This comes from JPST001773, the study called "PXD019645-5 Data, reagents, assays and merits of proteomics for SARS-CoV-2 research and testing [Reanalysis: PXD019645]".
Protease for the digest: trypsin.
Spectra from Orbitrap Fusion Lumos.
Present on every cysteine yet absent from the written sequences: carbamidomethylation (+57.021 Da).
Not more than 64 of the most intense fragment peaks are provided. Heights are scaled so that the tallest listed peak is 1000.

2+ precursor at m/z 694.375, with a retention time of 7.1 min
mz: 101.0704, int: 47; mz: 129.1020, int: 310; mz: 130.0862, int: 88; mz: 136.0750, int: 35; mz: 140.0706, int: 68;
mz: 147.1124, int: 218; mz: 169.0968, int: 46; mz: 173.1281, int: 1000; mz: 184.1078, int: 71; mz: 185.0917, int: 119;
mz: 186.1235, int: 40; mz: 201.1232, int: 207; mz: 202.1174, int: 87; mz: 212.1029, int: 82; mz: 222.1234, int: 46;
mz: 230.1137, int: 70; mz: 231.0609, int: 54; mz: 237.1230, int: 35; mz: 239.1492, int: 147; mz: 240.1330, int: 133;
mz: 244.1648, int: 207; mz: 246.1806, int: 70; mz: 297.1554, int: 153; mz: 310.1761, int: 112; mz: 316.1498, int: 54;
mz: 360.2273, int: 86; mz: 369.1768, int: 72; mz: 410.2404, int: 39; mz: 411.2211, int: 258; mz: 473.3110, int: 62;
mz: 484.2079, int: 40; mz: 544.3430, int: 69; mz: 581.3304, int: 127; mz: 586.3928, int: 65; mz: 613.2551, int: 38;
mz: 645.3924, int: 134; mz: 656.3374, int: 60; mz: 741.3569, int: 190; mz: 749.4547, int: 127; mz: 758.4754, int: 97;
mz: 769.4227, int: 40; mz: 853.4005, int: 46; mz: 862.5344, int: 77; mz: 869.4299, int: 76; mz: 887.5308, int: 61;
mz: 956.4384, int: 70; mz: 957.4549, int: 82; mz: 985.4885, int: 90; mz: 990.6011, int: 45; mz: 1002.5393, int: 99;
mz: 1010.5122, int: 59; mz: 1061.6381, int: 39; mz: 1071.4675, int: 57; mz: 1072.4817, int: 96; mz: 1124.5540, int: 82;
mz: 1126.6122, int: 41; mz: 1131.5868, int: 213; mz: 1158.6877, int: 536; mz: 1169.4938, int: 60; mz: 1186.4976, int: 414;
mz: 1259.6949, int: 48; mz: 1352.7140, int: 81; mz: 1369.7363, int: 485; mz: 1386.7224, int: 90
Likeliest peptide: QKEDELTALNVK - 99%
Mods: none | Formula: C59H102N16O22 | Order taken from the database: none
Peak labels: 101.0704: a1, 129.1020: y1-H2O, 130.0862: y1-NH3, 147.1124: y1, 239.1492: b2-H2O, 240.1330: b2-NH3, 246.1806: y2, 360.2273: y3, 369.1768: b3-NH3, 473.3110: y4, 484.2079: b4-NH3, 544.3430: y5, 645.3924: y6, 758.4754: y7, 887.5308: y8, 1002.5393: y9, 1010.5122: b9-H2O, 1124.5540: b10-H2O, 1131.5868: y10, 1259.6949: y11